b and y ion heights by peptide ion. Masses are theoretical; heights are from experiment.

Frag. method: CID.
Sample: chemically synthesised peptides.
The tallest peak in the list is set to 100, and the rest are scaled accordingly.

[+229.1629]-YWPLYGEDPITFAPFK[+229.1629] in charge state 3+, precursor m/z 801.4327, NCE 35
310.702 3 y3(2+)
376.276 27 y1
393.234 1 b1
419.755 3 y5(2+)
470.279 4 y6(2+)
523.344 4 y2
526.821 2 y7(2+)
575.347 8 y8(2+)
579.313 4 b2
620.397 100 y3
632.861 5 y9(2+)
676.366 2 b3
691.434 30 y4
697.382 4 y10(2+)
725.893 6 y11(2+)
789.450 10 b4
807.424 1 y12(2+)
838.502 9 y5
939.550 4 y6
952.513 9 b5
1009.534 4 b6
1138.577 2 b7
1149.687 2 y8
1253.604 6 b8
1463.741 2 b10

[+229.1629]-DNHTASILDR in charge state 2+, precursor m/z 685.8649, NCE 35
290.146 5 y2
345.197 38 b1
384.696 4 b5(2+)
388.219 5 y7(2+)
403.230 6 y3
428.212 21 b6(2+)
456.749 3 y8(2+)
459.240 15 b2
484.754 8 b7(2+)
513.770 3 y9(2+)
516.314 8 y4
541.296 7 b8(2+)
596.299 27 b3
598.809 19 b9(2+)
603.346 14 y5
674.383 26 y6
697.347 8 b4
768.384 21 b5
775.431 23 y7
855.416 10 b6
912.490 23 y8
968.500 11 b7
1026.533 47 y9
1081.584 8 b8
1196.611 100 b9

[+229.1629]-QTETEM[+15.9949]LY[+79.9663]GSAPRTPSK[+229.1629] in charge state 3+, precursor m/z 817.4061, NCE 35
280.684 6 y3(2+)
331.208 2 y4(2+)
358.229 30 b1
376.276 23 y1
409.258 2 y5(2+)
457.785 73 y6(2+)
459.276 18 b2
463.308 39 y2
493.303 32 y7(2+)
536.819 8 y8(2+)
560.361 80 y3
565.330 21 y9(2+)
588.319 80 b3
661.408 48 y4
686.845 13 y10(2+)
689.367 24 b4
743.387 19 y11(2+)
817.509 2 y5
818.409 1 b5
881.426 12 y13(2+)
895.405 28 b13(2+)
914.562 40 y6
931.950 100 y14(2+)
945.929 19 b14(2+)
965.445 23 b6
985.599 13 y7
994.455 16 b15(2+)
996.471 11 y15(2+)
1037.971 29 b16(2+)
1046.995 45 y16(2+)
1072.631 2 y8
1078.529 11 b7
1129.653 15 y9
1321.558 4 b8
1372.682 3 y10
1378.580 2 b9
1465.612 1 b10
1485.766 1 y11
1536.649 10 b11
1862.892 3 y14

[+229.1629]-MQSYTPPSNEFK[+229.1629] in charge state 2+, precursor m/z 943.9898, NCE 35
361.211 6 b1
376.276 7 y1
489.269 10 b2
523.344 12 y2
524.287 5 y7(2+)
576.301 9 b3
652.387 6 y3
739.365 26 b4
766.430 3 y4
840.412 77 b5
853.462 5 y5
950.514 7 y6
1047.567 100 y7
1121.550 2 b8
1148.615 21 y8
1235.593 3 b9
1311.678 7 y9
1364.635 7 b10
1398.710 10 y10
1511.704 5 b11
1526.769 4 y11

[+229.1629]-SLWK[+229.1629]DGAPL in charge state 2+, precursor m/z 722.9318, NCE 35
229.155 3 y2
317.202 3 b1
430.286 4 b2
487.315 6 b4(2+)
544.829 79 b5(2+)
573.340 14 b6(2+)
608.858 100 b7(2+)
616.366 3 b3
657.385 12 b8(2+)
829.498 4 y6
973.624 1 b4
1015.577 4 y7
1128.661 2 y8
1216.709 11 b7

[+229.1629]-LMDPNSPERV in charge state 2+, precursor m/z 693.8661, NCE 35
274.187 2 y2
343.254 3 b1
474.295 3 b2
500.283 1 y4
587.315 1 y5
589.322 94 b3
635.327 7 b9(2+)
798.410 100 y7
800.417 4 b5
887.449 3 b6
913.437 1 y8
1044.478 3 y9
1113.545 2 b8